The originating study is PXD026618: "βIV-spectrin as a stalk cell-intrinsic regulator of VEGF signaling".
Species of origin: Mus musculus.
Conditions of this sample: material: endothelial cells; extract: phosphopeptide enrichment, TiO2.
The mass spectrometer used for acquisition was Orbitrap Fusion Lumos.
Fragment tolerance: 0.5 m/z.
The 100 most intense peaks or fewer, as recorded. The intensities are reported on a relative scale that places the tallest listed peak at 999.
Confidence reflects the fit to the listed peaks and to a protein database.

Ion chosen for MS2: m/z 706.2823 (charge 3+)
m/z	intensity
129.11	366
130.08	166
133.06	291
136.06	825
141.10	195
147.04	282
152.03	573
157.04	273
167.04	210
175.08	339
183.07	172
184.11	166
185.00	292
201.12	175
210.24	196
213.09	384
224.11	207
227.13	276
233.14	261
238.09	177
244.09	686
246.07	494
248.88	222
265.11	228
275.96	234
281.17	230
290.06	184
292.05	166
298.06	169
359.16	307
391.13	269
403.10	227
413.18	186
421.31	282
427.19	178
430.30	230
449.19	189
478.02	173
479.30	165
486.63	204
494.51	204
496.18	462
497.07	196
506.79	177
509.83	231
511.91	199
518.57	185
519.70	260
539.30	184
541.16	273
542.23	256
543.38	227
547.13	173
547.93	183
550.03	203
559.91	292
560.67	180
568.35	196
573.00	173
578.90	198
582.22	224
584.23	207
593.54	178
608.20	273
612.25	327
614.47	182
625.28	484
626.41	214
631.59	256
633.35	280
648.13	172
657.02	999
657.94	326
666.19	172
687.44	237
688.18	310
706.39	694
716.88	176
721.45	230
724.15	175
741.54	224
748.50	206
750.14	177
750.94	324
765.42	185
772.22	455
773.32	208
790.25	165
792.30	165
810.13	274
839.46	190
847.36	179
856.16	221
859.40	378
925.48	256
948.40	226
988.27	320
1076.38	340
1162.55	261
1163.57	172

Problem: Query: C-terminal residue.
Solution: It is arginine (R).

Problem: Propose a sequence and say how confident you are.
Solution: {"DQM[Oxidation]EGS[Phospho]PNSSESFEHIAR": 0.95}

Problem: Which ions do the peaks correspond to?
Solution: 244.09 b2+; 246.07 y2+; 625.28 y5+; 496.18 y4+; 772.22 y6+; 859.40 y7+; 175.08 y1+; 988.27 y8+; 359.16 y3+; 157.04 y1-H2O+; 608.20 y5-NH3+; 391.13 b3+; 1162.55 y10+; 687.44 y12++; 430.30 y7++; 582.22 y10++; 626.41 y5+ isotope; 773.32 y6+ isotope; 497.07 y4+ isotope; 1163.57 y10+ isotope

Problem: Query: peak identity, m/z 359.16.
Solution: m/z 359.16 is labelled y3+, which refers to the last 3 residues (IAR), charge 1+.